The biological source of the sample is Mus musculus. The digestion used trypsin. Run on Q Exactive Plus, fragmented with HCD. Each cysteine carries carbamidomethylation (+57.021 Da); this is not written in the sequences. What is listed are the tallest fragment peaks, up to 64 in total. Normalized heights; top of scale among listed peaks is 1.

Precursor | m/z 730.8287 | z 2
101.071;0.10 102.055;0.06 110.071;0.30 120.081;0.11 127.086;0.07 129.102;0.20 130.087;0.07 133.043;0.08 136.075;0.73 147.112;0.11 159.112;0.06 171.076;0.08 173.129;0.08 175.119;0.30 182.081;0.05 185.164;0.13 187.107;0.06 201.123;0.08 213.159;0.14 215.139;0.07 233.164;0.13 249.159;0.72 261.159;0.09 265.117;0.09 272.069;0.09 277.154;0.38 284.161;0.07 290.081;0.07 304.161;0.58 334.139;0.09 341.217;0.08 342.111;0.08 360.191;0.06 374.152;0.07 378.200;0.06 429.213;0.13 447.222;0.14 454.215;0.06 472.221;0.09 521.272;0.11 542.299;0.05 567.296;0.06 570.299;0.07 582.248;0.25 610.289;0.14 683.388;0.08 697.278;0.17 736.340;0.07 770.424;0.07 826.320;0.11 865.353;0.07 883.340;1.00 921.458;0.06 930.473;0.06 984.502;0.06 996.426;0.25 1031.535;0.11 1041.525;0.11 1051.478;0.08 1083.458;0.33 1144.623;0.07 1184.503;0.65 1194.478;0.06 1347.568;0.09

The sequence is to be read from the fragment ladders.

Precursor at m/z 730.8287 and 2+, hence neutral mass 1459.643 Da.

y series, C-terminal residue first, counted from water plus a proton (19.018):
y1 175.119: +156.101 = R
y2 304.161: +129.042 = E
y4 582.248: +278.087 = tentatively D + Y, or M + M(+15.99), order unknown
y5 697.278: +115.030 = D
y6 826.320: +129.042 = E
y7 883.340: +57.020 = G
y8 996.426: +113.086 = L/I
y9 1083.458: +87.032 = S
y10 1184.503: +101.045 = T
y11 1347.568: +163.065 = Y
What remains between the final y ion and the whole peptide (MH+)? 113.08 = L/I

From the N-terminus, the b series, with one proton (1.007) as its origin:
b2 277.154: +276.147 = tentatively L/I + Y, order unknown
b3 378.200: +101.046 = T

These singly charged ions give only part of the sequence: LYTSLGED[gap 278.087]ER. Each L may be isoleucine.

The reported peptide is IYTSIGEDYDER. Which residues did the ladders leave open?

278.087: YD, 278.090 by calculation
Total: 1459.647 Da calculated, 1459.643 Da from the precursor.

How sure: 99%
Ions assigned: 102.055 [E immonium], 136.075 [Y immonium], 173.129 [int(SI-28)], 175.119 [y1], 201.123 [int(SI)], 249.159 [a2], 265.117 [int(YT)], 277.154 [b2], 304.161 [y2], 360.191 [b3-18], 378.200 [b3], 447.222 [b4-18], 582.248 [y4], 697.278 [y5], 826.320 [y6], 883.340 [y7], 996.426 [y8], 1083.458 [y9], 1184.503 [y10], 1347.568 [y11]